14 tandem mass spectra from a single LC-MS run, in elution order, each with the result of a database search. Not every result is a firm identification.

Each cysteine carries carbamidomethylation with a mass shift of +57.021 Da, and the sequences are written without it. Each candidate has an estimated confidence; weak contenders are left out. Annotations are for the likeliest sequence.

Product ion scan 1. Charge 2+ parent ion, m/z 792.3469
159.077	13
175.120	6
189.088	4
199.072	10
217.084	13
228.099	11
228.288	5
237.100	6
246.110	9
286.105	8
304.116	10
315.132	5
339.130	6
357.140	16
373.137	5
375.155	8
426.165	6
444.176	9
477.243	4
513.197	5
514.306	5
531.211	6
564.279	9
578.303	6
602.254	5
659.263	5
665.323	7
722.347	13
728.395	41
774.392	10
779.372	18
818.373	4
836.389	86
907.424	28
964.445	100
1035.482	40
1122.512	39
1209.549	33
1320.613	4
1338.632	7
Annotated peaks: 159.08 -> b_2; 175.12 -> y_1; 189.09 -> int TS; 199.07 -> int SE-H2O; 217.08 -> int SE; 228.10 -> b_3-H2O; 246.11 -> b_3; 286.11 -> int SES-H2O; 304.12 -> int SES; 357.14 -> b_4-H2O; 375.16 -> b_4; 444.18 -> b_5-H2O; 477.24 -> y_5; 531.21 -> b_6-H2O; 564.28 -> y_6; 659.26 -> b_8-H2O; 665.32 -> y_7; 722.35 -> y_8; 779.37 -> y_9; 818.37 -> y_10-H2O; 836.39 -> y_10; 907.42 -> y_11; 964.45 -> y_12; 1035.48 -> y_13; 1122.51 -> y_14; 1209.55 -> y_15
Plausible peptides:
1. SASESSAGAGGGTSGGSTR, secure, 99%
Mods: none

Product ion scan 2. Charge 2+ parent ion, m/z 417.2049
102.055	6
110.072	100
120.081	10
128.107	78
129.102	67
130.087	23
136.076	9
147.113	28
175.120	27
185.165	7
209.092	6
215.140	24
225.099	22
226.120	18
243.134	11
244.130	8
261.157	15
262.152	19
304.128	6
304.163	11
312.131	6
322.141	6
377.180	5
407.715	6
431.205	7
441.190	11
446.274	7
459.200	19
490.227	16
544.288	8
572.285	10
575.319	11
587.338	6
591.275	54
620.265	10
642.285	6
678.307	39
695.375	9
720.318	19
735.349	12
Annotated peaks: 102.06 -> imm. E; 175.12 -> y_1; 215.14 -> a_2; 243.13 -> b_2; 262.15 -> y_2; 377.18 -> y_3; 591.28 -> y_5; 720.32 -> y_6
Plausible peptides:
1. IEVDDSR, probable, 85%
Mods: none
Probably co-isolated: HSSFLNK, charge 2, m/z 416.72; its peaks: 147.11 -> y_1; 225.10 -> b_2; 261.16 -> y_2; 312.13 -> b_3; 459.20 -> b_4; 572.29 -> b_5; 695.38 -> y_6

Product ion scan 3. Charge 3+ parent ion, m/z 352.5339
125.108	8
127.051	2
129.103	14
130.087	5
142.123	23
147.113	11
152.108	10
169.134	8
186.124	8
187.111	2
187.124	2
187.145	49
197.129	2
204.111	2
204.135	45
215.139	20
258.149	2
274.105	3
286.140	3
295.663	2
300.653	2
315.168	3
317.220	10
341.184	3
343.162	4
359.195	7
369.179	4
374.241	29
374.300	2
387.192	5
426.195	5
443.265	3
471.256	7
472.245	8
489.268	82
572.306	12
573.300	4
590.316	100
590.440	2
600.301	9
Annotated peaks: no ion series assigned
Plausible peptides: unassigned

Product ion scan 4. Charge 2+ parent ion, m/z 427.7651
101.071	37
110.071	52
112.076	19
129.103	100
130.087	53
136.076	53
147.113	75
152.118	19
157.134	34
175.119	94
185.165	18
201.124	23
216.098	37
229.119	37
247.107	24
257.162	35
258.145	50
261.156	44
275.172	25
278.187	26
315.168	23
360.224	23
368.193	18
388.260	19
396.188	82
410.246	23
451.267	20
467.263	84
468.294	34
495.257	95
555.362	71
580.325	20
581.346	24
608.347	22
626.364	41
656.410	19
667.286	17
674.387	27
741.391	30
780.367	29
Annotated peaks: no ion series assigned
Plausible peptides: no confident match

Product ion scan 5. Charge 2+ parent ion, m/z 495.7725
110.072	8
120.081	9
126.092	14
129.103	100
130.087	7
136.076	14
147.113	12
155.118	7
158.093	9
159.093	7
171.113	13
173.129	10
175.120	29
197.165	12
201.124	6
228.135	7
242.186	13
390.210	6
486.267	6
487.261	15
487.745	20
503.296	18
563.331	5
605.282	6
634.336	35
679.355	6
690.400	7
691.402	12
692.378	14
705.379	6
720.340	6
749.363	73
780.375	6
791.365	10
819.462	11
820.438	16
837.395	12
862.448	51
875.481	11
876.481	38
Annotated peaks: 158.09 -> y_1-NH3; 175.12 -> y_1; 242.19 -> b_2; 390.21 -> y_3; 486.27 -> y_4-NH3; 487.26 -> precursor-NH3^2+; 503.30 -> y_4; 634.34 -> y_5; 749.36 -> y_6; 862.45 -> y_7
Plausible peptides:
1. KLDMLTNR, secure, 98%
Mods: none

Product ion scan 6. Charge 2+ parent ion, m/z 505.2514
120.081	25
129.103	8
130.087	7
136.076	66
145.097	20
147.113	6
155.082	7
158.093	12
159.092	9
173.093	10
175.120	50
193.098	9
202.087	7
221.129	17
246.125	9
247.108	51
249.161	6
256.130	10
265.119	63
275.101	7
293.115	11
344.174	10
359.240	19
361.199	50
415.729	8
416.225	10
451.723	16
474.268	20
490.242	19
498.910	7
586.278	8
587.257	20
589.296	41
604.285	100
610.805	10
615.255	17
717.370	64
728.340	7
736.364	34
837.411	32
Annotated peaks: 120.08 -> imm. F; 145.10 -> a_2; 155.08 -> b_2-H2O; 158.09 -> y_1-NH3; 173.09 -> b_2; 175.12 -> y_1; 256.13 -> b_3-H2O; 359.24 -> y_3; 474.27 -> y_4; 589.30 -> y_5; 736.36 -> y_6; 837.41 -> y_7
Plausible peptides:
1. ATTFDDLAR, secure, 99%
Mods: none

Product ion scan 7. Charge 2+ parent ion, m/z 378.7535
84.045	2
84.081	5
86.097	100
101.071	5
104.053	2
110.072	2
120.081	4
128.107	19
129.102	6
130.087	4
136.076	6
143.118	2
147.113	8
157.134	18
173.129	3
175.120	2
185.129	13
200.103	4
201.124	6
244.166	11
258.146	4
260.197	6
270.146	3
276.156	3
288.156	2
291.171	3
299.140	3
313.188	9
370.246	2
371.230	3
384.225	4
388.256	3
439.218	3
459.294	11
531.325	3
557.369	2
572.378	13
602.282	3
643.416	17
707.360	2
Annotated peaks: 84.05 -> imm. Q-NH3; 84.08 -> imm. K-NH3; 86.10 -> imm. L/I; 101.07 -> imm. Q; 129.10 -> y_1-H2O; 130.09 -> y_1-NH3; 147.11 -> y_1; 157.13 -> a_2; 185.13 -> b_2; 200.10 -> int AQ; 260.20 -> y_2; 313.19 -> int IAQ; 370.25 -> y_3-H2O; 371.23 -> y_3-NH3; 384.23 -> int AIAQ; 388.26 -> y_3; 459.29 -> y_4; 572.38 -> y_5; 643.42 -> y_6
Plausible peptides:
1. IAIAQLK, probable, 95%
Mods: none

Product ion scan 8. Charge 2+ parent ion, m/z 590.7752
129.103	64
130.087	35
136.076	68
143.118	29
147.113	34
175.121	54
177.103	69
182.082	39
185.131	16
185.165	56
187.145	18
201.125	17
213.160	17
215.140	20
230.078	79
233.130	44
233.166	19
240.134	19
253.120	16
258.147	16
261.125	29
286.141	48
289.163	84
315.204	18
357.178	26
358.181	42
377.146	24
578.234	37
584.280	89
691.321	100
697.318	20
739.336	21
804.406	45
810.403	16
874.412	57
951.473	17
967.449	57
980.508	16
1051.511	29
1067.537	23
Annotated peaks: 175.12 -> y_1; 230.08 -> b_2; 377.15 -> b_3; 578.23 -> y_4; 691.32 -> y_5; 804.41 -> y_6; 951.47 -> y_7
Plausible peptides:
1. DNFILCQDR, probable, 95%
Mods: only the fixed ones

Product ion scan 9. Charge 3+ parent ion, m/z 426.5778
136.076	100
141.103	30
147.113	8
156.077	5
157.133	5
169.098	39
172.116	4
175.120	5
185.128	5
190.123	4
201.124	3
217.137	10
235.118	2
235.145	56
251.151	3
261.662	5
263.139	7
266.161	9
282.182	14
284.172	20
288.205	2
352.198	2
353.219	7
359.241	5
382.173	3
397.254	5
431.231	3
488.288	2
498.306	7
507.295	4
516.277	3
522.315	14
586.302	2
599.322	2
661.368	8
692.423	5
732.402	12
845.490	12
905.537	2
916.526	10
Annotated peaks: 175.12 -> y_1; 217.14 -> a_2; 261.66 -> y_4^2+; 288.21 -> y_2; 522.32 -> y_4; 586.30 -> b_6; 692.42 -> y_6; 905.54 -> y_9
Plausible peptides:
1. MLQGGVGIPHIR, favoured, 75%

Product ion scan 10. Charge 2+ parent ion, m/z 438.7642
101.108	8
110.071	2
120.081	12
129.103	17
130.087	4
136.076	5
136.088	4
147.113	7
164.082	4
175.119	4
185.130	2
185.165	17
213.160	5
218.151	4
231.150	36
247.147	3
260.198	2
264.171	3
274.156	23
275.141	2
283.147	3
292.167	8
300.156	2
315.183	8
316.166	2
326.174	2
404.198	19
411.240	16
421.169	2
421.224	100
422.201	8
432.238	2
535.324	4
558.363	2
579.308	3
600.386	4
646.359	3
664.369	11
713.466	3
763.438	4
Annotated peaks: 101.11 -> imm. K; 120.08 -> imm. F; 129.10 -> y_1-H2O; 130.09 -> y_1-NH3; 147.11 -> y_1; 185.17 -> a_2; 213.16 -> b_2; 218.15 -> y_2; 535.32 -> y_5; 646.36 -> y_6-H2O; 664.37 -> y_6; 763.44 -> y_7
Plausible peptides:
1. LVELGFAK, probable, 90%
Mods: none

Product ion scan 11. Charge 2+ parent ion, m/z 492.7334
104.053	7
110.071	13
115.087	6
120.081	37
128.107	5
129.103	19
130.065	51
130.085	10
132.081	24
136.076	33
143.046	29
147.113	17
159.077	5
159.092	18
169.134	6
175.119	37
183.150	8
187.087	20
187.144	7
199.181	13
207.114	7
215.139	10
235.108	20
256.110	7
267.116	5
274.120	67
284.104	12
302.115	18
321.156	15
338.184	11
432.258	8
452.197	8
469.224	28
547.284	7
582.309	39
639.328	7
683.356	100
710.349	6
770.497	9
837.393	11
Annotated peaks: 104.05 -> imm. M; 136.08 -> imm. Y; 159.09 -> imm. W; 175.12 -> y_1; 187.14 -> int TL-CO; 215.14 -> int TL; 274.12 -> a_2; 284.10 -> b_2-H2O; 302.12 -> b_2; 321.16 -> y_2-NH3; 338.18 -> y_2; 452.20 -> y_3-NH3; 469.22 -> y_3; 582.31 -> y_4; 683.36 -> y_5
Plausible peptides:
1. DWTLMYR, probable, 95%
Mods: none

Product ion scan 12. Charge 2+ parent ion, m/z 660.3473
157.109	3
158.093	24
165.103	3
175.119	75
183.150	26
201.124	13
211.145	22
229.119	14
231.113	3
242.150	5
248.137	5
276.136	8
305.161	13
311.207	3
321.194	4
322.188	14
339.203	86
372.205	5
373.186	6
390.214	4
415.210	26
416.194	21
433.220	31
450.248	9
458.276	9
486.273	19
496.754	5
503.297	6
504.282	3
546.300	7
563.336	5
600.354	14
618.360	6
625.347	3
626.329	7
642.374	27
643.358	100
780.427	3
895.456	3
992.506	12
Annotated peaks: 201.12 -> a_2; 229.12 -> b_2; 496.75 -> y_9^2+; 780.43 -> y_7; 895.46 -> y_8; 992.51 -> y_9
Plausible peptides:
1. DLVPDNSVFSVK, favoured, 80%

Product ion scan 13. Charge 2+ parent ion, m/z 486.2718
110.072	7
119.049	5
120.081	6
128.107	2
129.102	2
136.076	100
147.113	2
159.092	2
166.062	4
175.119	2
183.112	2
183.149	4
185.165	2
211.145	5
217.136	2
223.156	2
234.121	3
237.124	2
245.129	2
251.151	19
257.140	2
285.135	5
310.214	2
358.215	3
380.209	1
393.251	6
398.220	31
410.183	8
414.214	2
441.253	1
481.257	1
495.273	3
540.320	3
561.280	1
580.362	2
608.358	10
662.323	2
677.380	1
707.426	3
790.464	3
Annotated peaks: no ion series assigned
Plausible peptides: unknown

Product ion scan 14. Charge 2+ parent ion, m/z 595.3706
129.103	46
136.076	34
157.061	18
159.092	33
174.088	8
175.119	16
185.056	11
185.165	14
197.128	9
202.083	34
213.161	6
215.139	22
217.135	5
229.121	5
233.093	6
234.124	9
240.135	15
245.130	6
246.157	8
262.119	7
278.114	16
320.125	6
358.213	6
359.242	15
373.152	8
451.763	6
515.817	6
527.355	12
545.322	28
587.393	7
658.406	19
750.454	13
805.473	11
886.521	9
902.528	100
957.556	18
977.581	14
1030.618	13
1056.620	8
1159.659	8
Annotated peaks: 136.08 -> imm. Y; 175.12 -> y_1; 185.17 -> a_2; 213.16 -> b_2; 587.39 -> y_5; 750.45 -> y_6; 902.53 -> b_8; 977.58 -> y_8
Plausible peptides:
1. LVNLYLSVIR, favoured, 80%
Probably co-isolated: ELLDAWVAACKPLGLK, charge 3, m/z 595.33; its peaks: 527.36 -> y_5; 886.52 -> y_8; 957.56 -> y_9; 1056.62 -> y_10

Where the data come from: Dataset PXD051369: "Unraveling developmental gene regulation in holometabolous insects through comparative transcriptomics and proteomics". This one is from Bombyx mori. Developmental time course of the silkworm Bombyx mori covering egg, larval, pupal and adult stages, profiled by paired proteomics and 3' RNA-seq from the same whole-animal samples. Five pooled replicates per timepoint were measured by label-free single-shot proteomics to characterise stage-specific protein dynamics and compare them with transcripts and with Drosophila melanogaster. The protein sample was treated with trypsin for digestion. Peptides were fragmented with HCD and the spectra were recorded on Orbitrap Exploris 480.